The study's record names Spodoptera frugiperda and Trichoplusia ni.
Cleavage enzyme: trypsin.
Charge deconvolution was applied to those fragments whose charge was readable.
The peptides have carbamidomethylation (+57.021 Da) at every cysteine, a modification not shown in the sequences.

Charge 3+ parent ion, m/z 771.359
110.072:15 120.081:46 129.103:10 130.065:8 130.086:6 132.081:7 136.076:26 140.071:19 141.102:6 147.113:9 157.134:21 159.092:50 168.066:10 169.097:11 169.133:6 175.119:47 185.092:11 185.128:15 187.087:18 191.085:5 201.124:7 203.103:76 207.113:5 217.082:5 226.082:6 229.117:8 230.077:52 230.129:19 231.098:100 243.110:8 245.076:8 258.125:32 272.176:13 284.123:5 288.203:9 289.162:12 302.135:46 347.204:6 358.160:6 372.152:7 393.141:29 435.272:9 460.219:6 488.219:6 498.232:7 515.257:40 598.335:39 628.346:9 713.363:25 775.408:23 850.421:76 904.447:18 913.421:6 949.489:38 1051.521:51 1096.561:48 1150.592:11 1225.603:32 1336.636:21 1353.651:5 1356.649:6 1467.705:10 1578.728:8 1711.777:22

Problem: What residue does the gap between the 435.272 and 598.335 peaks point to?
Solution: Delta = 163.063; match: tyrosine (Y) (residue mass 163.063).

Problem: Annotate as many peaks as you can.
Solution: 175.12 (y1); 288.20 (y2); 435.27 (y3); 598.34 (y4); 713.36 (y5); 850.42 (y6); 949.49 (y7); 1096.56 (y8); 1225.60 (y9); 1353.65 (y10); 1467.71 (y11); 1711.78 (y13); 231.10 (b2); 302.14 (b3); 488.22 (b4); 1336.64 (y10-NH3); 1578.73 (y12-H2O); 284.12 (b3-H2O); 203.10 (a2); 460.22 (a4); 201.12 (internal-LD-CO); 217.08 (internal-DE-CO); 229.12 (internal-LD); 230.13 (internal-AW-CO); 243.11 (internal-NQ); 245.08 (internal-DE); 258.13 (internal-AW); 358.16 (internal-LDE); 372.15 (internal-ENQ); 110.07 (imm(H)); 120.08 (imm(F)); 136.08 (imm(Y)); 159.09 (imm(W))

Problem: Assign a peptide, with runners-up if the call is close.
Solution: TEAWLDENQEFVHDYFLR
Confidence: confident
Close rivals: nothing close

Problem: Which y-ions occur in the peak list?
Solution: y1, y2, y3, y4, y5, y6, y7, y8, y9, y10, y11 and y13.

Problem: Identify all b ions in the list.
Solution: b2, b3 and b4.

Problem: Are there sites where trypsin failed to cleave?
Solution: Zero.

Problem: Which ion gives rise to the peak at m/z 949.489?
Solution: At m/z 949.489: y7, corresponding to the last 7 residues (VHDYFLR), charge 1+.